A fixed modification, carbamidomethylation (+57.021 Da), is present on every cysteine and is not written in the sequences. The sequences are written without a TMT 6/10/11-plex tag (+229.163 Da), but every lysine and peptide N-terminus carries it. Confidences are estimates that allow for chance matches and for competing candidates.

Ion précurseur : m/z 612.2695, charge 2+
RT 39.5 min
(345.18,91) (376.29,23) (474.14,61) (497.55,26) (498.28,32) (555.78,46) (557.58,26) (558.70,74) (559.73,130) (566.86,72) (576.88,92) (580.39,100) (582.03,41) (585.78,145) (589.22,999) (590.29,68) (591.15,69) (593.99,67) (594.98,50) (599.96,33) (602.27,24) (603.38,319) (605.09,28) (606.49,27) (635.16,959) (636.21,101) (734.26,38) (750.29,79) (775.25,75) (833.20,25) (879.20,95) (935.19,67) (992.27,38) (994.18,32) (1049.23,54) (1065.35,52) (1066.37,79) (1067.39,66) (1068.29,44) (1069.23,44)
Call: DEDWCGGR (0.99)
Modifications: only the fixed ones
Theoretical neutral mass: 1222.5240 Da
Bonds covered: 7 of 7
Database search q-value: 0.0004
From protein: Kalirin (Kalrn, A2CG49)
Protein positions: 1002-1009
Neutral mass: 1222.524 Da
Order taken from the database: none
Annotation:
345.18 b1
474.14 b2
589.22 b3
590.29 b3 M+1
603.38 precursor-H2O 2+
635.16 y5
636.21 y5 M+1
750.29 y6
775.25 b4
879.20 y7
935.19 b5
992.27 b6
1049.23 b7

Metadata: The specimen is from Mus musculus. Digestion of the proteins employed trypsin. Fragmentation method: CID. MS2 resolution: low (0.5 m/z tolerance).